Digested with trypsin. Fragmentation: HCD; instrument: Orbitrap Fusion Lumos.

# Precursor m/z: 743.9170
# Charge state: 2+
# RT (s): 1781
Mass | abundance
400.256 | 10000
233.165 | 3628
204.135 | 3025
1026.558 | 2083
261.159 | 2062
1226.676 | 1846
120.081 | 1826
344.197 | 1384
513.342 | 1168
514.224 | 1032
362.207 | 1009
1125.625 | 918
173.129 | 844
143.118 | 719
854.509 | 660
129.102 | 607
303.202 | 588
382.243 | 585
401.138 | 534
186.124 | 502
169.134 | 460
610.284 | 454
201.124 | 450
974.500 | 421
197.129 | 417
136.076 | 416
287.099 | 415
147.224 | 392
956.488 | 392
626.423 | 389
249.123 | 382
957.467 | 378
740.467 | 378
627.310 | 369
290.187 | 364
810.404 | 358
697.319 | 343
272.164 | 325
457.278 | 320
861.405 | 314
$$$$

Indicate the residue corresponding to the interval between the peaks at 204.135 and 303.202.
The match is valine (V): gap 99.067, residue mass 99.068.

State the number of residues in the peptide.
It has 13 residues.

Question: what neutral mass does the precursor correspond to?
Mass (neutral) 1485.819 Da, computed as (m/z − 1.00728) × 2.

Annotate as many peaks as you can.
120.081 is immonium F | 129.102 is y1-H2O | 169.134 is internal PV-CO | 173.129 is internal TV-CO | 186.124 is y2-H2O | 197.129 is internal PV | 201.124 is internal TV | 204.135 is y2 | 233.165 is a2 | 249.123 is internal FT | 261.159 is b2 | 287.099 is internal D(cam)N | 303.202 is y3 | 344.197 is b3-H2O | 362.207 is b3 | 382.243 is y4-H2O | 400.256 is y4 | 401.138 is internal D(cam)NN | 513.342 is y5 | 514.224 is internal D(cam)NNL | 626.423 is y6 | 740.467 is y7 | 854.509 is y8 | 861.405 is b7 | 956.488 is b8-H2O | 957.467 is b8-NH3 | 974.500 is b8 | 1026.558 is y9 | 1125.625 is y10 | 1226.676 is y11

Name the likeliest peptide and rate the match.
1. IFTVD(cam)NNLLPVGK, probability 0.90

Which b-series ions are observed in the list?
b2, b3, b7 and b8.

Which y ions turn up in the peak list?
y2, y3, y4, y5, y6, y7, y8, y9, y10 and y11.

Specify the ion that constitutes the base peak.
The m/z 400.256 peak is y4, meaning the last 4 residues (PVGK), charge 1+.